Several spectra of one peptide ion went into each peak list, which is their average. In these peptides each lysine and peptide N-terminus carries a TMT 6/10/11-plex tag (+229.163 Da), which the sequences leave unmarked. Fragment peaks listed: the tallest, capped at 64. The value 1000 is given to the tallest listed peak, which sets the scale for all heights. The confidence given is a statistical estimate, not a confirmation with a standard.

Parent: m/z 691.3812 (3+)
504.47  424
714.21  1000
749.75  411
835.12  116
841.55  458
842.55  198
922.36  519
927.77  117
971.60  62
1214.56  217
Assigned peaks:
- b10++ or y11++, 714.21
- b5-NH3, 841.55
- y2, 504.47
- b11++, 749.75
- y9, 1214.56
- b5-NH3 M+1, 842.55
- y7-NH3, 971.60
Likeliest peptide: TWQGRPENVEAAQK (confidence 90%)
Molecular formula: C85[13C]8H148N24[15N]2O27; Theoretical neutral mass: 2071.1216 Da; Bond coverage: 3 of 13

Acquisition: Source organism: Zea mays. Method used for fragmentation: CID. Fragment m/z values are accurate only to about 0.5.